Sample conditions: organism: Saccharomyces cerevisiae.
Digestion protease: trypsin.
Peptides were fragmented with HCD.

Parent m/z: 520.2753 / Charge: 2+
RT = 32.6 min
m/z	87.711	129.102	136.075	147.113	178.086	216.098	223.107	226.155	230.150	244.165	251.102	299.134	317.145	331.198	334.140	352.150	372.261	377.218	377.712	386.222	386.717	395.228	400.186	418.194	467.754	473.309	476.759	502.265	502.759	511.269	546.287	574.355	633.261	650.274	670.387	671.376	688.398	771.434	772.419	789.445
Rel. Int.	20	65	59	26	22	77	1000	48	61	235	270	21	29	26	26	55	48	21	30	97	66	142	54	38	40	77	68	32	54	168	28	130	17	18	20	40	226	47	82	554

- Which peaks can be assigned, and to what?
  147.11: y1, 244.17: y2, 372.26: y3, 473.31: y4, 574.36: y5, 688.40: y6, 789.45: y7, 395.23: y7^2+, 476.76: y8^2+, 251.10: b2, 352.15: b3, 129.10: y1-18, 226.16: y2-18, 670.39: y6-18, 671.38: y6-17, 771.43: y7-18, 772.42: y7-17, 386.22: y7-18^2+, 386.72: y7-17^2+, 467.75: y8-18^2+, 334.14: b3-18, 650.27: b6-18, 223.11: a2, 511.27: parent-18^2+, 216.10: internal TN, 230.15: internal TK, 299.13: internal TNT-18, 317.15: internal TNT, 331.20: internal TTK, 418.19: internal TNTT, 136.08: imm. Y

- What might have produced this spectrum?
  SYTNTTKPK
P(correct): 0.99

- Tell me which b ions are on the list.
  b2 and b3.

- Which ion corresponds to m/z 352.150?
  Identity of m/z 352.150: b3 - the first 3 residues (SYT), charge 1+.

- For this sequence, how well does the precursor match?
  The calculated value is m/z 520.2746, and the resulting error is +1.4 ppm.